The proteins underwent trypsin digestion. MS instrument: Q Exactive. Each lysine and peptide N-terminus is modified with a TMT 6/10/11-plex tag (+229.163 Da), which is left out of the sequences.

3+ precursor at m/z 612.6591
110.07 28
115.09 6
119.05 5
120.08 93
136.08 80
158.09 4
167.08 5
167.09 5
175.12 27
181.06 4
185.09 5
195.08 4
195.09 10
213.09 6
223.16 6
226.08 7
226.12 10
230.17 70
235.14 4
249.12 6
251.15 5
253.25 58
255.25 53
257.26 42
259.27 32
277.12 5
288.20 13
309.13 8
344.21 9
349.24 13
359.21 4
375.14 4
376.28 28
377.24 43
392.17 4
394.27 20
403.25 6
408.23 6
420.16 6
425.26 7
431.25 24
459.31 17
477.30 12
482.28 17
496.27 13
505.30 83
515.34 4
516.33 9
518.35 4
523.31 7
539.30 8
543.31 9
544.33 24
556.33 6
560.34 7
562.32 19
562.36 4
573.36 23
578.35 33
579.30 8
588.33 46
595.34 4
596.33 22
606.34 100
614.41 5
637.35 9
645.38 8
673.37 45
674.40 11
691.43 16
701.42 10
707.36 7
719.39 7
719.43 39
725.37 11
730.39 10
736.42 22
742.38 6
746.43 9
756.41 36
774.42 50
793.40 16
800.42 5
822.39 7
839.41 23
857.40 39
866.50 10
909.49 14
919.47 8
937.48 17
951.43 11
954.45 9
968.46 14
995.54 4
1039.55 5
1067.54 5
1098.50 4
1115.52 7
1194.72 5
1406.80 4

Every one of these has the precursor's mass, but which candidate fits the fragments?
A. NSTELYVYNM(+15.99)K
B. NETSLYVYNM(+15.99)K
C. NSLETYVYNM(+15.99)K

NSLETYVYNM(+15.99)K, labeled C.

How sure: firm
Matched peaks: 136.08 is immonium Y, 230.17 is intact tag, 774.42 is b5, 673.37 is b4, 756.41 is b5-H2O, 376.28 is y1, 431.25 is b2, 544.33 is b3, 573.36 is y3-CH4SO, 736.42 is y4-CH4SO, 937.48 is b6, 459.31 is y2-CH4SO, 909.49 is a6, 344.21 is b1, 637.35 is y3, 746.43 is a5, 516.33 is a3, 919.47 is b6-H2O, 645.38 is a4, 523.31 is y2, 403.25 is a2, 800.42 is y4
Looks chimeric with: FQTLFENENGHIR, 3+, precursor 611.99. Ions: 175.12 is y1, 288.20 is y2, 425.26 is y3, 482.28 is y4, 505.30 is b2, 596.33 is y5, 606.34 is b3, 719.43 is b4, 725.37 is y6, 839.41 is y7, 866.50 is b5, 968.46 is y8, 995.54 is b6, 1115.52 is y9